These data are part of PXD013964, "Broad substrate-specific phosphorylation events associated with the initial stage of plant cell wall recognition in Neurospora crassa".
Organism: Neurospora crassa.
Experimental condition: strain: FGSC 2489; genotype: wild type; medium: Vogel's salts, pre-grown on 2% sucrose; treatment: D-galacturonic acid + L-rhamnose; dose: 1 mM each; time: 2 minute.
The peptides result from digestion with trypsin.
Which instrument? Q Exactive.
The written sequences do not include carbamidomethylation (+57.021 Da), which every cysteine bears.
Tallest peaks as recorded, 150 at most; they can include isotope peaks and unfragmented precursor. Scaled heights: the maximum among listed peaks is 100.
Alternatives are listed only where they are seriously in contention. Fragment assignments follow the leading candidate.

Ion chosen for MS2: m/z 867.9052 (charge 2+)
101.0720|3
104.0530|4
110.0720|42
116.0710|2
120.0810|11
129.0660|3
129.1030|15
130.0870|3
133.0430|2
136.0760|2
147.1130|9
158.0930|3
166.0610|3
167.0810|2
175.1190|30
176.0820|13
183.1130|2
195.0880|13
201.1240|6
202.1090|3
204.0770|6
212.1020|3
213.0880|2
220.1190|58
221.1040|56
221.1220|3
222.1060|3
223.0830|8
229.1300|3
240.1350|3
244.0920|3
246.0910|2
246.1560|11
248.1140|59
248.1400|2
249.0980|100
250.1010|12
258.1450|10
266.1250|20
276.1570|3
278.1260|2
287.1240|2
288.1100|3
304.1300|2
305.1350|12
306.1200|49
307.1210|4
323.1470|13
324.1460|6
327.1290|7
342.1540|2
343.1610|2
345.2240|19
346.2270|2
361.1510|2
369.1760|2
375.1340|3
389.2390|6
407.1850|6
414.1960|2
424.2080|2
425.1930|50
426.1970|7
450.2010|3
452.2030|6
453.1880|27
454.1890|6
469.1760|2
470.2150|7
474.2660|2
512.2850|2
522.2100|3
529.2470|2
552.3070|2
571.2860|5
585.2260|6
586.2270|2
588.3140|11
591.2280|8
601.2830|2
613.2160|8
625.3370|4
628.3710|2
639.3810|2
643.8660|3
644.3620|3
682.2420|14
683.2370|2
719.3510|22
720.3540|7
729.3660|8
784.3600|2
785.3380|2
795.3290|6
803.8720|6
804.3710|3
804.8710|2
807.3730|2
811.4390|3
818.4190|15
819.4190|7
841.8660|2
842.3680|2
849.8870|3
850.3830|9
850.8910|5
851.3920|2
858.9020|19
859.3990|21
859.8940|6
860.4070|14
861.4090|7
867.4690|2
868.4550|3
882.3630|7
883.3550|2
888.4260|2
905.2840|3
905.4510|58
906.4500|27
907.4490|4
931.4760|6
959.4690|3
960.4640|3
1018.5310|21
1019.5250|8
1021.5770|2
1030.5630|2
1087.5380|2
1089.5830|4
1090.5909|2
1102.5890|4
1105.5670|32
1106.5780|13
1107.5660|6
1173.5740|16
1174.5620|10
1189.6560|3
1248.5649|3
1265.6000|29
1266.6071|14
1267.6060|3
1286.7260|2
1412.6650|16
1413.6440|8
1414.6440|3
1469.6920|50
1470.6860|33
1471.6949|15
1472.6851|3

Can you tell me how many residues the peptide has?
It has 15 residues.

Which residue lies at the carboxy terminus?
Arginine (R).

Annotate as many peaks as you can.
* 175.1190 = y1
* 246.1560 = y2
* 345.2240 = y3
* 474.2660 = y4
* 588.3140 = y5
* 719.3510 = y6
* 818.4190 = y7
* 905.4510 = y8
* 1018.5310 = y9
* 1105.5670 = y10
* 1265.6000 = y11
* 1412.6650 = y12
* 1469.6920 = y13
* 803.8720 = y14^2+
* 266.1250 = b2
* 323.1470 = b3
* 470.2150 = b4
* 158.0930 = y1-NH3
* 229.1300 = y2-NH3
* 571.2860 = y5-NH3
* 888.4260 = y8-NH3
* 1248.5649 = y11-NH3
* 248.1140 = b2-H2O
* 249.0980 = b2-NH3
* 305.1350 = b3-H2O
* 306.1200 = b3-NH3
* 452.2030 = b4-H2O
* 453.1880 = b4-NH3
* 613.2160 = b5-NH3
* 101.0720 = a1
* 858.9020 = prec-H2O^2+
* 859.3990 = prec-NH3^2+
* 183.1130 = internal SI-H2O
* 195.0880 = internal HG
* 201.1240 = internal SI
* 244.0920 = internal NE
* 246.0910 = internal MN
* 342.1540 = internal HGF
* 343.1610 = internal NEV
* 361.1510 = internal CSI
* 375.1340 = internal MNE
* 414.1960 = internal NEVA
* 104.0530 = imm. M
* 110.0720 = imm. H
* 120.0810 = imm. F
* 133.0430 = imm. C(cam)
* 250.1010 = b2-NH3 isotope
* 307.1210 = b3-NH3 isotope
* 346.2270 = y3 isotope
* 454.1890 = b4-NH3 isotope
* 720.3540 = y6 isotope
* 804.3710 = y14^2+ isotope
* 804.8710 = y14^2+ 2nd isotope
* 819.4190 = y7 isotope
* 859.8940 = prec-NH3^2+ isotope
* 906.4500 = y8 isotope
* 907.4490 = y8 2nd isotope
* 1106.5780 = y10 isotope
* 1266.6071 = y11 isotope
* 1267.6060 = y11 2nd isotope
* 1470.6860 = y13 isotope
* 1471.6949 = y13 2nd isotope

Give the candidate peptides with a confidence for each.
#1 QHGFCSISVMNEVAR (confidence 99%)